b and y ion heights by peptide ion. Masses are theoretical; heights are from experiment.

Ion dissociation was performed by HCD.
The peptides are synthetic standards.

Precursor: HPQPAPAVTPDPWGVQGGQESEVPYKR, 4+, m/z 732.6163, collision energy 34
175.119 224 y1
230.619 40 b4++
235.119 144 b2
266.137 93 b5++
282.169 126 y4++
303.214 42 y2
314.664 183 b6++
331.703 50 y5++
350.182 98 b7++
363.178 181 b3
396.224 12 y6++
399.716 26 b8++
439.740 42 y7++
450.240 153 b9++
460.230 7 b4
466.277 55 y3
504.261 26 y8++
531.267 275 b5
563.330 999 y4
568.291 98 y9++
573.953 12 y15+++
596.801 25 y10++
604.807 11 b12++
606.304 220 y16+++
625.312 128 y11++
628.320 17 b6
662.398 225 y5
676.997 22 y18+++
689.341 100 y12++
699.357 592 b7
710.680 10 y19+++
726.357 12 b14++
738.876 40 y13++
767.382 232 y21+++
767.386 232 y14++
791.441 97 y6
798.426 428 b8
860.426 138 y15++
878.473 241 y7
899.473 245 b9
908.952 585 y16++
966.466 38 y17++
1007.516 127 y8
1014.992 198 y18++
1065.516 33 y19++
1111.553 50 b11
1135.574 33 y9
1192.596 60 y10
1249.617 216 y11
1377.676 173 y12
1476.744 37 y13
1533.766 98 y14

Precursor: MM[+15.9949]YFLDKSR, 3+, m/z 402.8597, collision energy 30
175.119 691 y1
195.627 108 y3++
253.140 53 y4++
262.151 547 y2
279.083 177 b2
309.682 123 y5++
383.216 453 y6++
390.246 734 y3
442.146 179 b3
464.748 342 y7++
505.273 911 y4
538.266 185 y8++
618.357 999 y5
765.425 759 y6
928.489 85 y7

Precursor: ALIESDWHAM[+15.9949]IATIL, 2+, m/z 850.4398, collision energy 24
132.102 49 y1
185.128 398 b2
245.186 608 y2
298.213 246 b3
346.234 190 y3
417.271 121 y4
427.255 196 b4
514.287 37 b5
530.355 42 y5
585.766 480 b10++
629.314 79 b6
642.308 617 b11++
677.827 520 b12++
728.350 999 b13++
758.379 44 y13++
784.893 124 b14++
815.393 41 b7
885.486 39 y8
952.452 55 b8
1023.489 91 b9
1071.566 43 y9
1170.525 380 b10
1273.625 93 y11
1283.609 284 b11
1354.646 483 b12
1402.667 108 y12
1455.694 454 b13
1515.751 22 y13
1568.778 21 b14

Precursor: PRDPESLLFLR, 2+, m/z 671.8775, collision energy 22
175.119 248 y1
254.161 353 b2
369.188 999 b3
595.283 186 b5
623.351 79 y10++
748.472 197 y6
908.484 133 b8
974.567 933 y8
1089.594 265 y9
1168.636 126 b10

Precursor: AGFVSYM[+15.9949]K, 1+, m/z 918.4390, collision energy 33
147.113 123 y1
276.134 999 b3
294.148 815 y2
375.203 276 b4
457.212 452 y3
462.235 404 b5
544.244 649 y4
625.298 148 b6
643.312 141 y5
772.333 25 b7
790.380 55 y6
847.402 25 y7

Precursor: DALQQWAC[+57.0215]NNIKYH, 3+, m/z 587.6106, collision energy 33
156.077 999 y1
187.071 481 b2
280.663 7 y4++
300.155 210 b3
319.140 310 y2
337.685 9 y5++
394.706 23 y6++
428.214 43 b4
447.235 232 y3
474.721 167 y7++
510.240 190 y8++
560.319 55 y4
603.280 161 y9++
667.309 55 y10++
674.362 39 y5
731.338 42 y11++
742.352 7 b6
787.880 19 y12++
788.405 72 y6
948.436 76 y7
1019.473 90 y8
1205.552 25 y9

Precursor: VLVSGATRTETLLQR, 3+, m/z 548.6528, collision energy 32
175.119 28 y1
213.160 212 b2
303.178 7 y2
312.228 14 b3
399.260 3 b4
416.262 7 y3
559.320 13 y9++
594.838 16 y10++
614.848 5 b12++
623.349 153 y11++
630.393 18 y5
666.865 668 y12++
716.399 999 y13++
759.436 8 y6
772.941 136 y14++
860.484 16 y7
1014.558 3 b10

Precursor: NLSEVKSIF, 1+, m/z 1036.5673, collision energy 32
228.134 999 b2
315.166 165 b3
444.209 566 b4
494.297 417 y4
543.277 324 b5
593.366 108 y5
671.372 65 b6
758.404 560 b7
809.440 71 y7
871.488 120 b8

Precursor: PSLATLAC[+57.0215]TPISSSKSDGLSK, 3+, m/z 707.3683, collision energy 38
147.113 278 y1
185.092 999 b2
234.145 473 y2
298.176 736 b3
347.229 38 y3
369.213 432 b4
404.250 380 y4
454.738 56 y9++
470.261 209 b5
498.254 158 y10++
519.277 193 y5
554.796 52 y11++
583.345 277 b6
603.322 471 y12++
606.309 428 y6
653.846 102 y13++
654.382 152 b7
734.404 238 y7
769.380 78 y15++
821.436 248 y8
825.922 27 y16++
876.446 60 y17++
908.468 302 y9
915.460 46 b9
995.500 776 y10
1108.584 140 y11
1205.637 997 y12
1306.685 156 y13
1466.716 131 y14
1537.753 90 y15

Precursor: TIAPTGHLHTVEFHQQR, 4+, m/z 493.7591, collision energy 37
175.119 709 y1
215.139 999 b2
284.651 224 y4++
286.176 100 b3
303.178 217 y2
315.163 130 y7+++
358.185 162 y5++
431.236 492 y3
472.241 190 y7++
522.765 138 y8++
530.603 170 y13+++
562.953 227 y14+++
568.295 572 y4
591.294 339 y9++
647.836 151 y10++
715.363 537 y5
716.366 257 y11++
744.876 211 y12++
795.400 351 y13++
844.406 688 y6
943.474 374 y7
1044.522 492 y8
1181.581 346 y9
1294.665 123 y10

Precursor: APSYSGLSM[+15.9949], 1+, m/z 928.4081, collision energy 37
166.053 411 y1
169.097 362 b2
253.085 999 y2
256.129 449 b3
366.169 65 y3
419.193 90 b4
423.191 34 y4
506.225 65 b5
510.223 28 y5
563.246 100 b6
673.286 21 y6
676.330 27 b7
857.371 15 y8

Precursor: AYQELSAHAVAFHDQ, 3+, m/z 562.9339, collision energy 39
147.076 357 y1
235.108 289 b2
262.103 440 y2
363.166 61 b3
399.162 999 y3
462.720 337 y8++
541.754 132 y10++
546.231 365 y4
598.296 95 y11++
617.268 491 y5
644.820 77 b12++
716.336 351 y6
787.373 554 y7
924.432 230 y8
995.469 99 y9
1082.501 115 y10
1195.585 54 y11

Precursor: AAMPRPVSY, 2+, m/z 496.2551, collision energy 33
143.081 83 b2
182.081 173 y1
269.113 89 y2
274.122 12 b3
312.668 2 b6++
359.698 57 y6++
368.182 5 y3
425.218 17 y7++
465.234 35 y4
527.276 15 b5
621.336 33 y5
624.329 7 b6
718.388 999 y6
723.397 56 b7
810.429 54 b8
849.429 172 y7
920.466 33 y8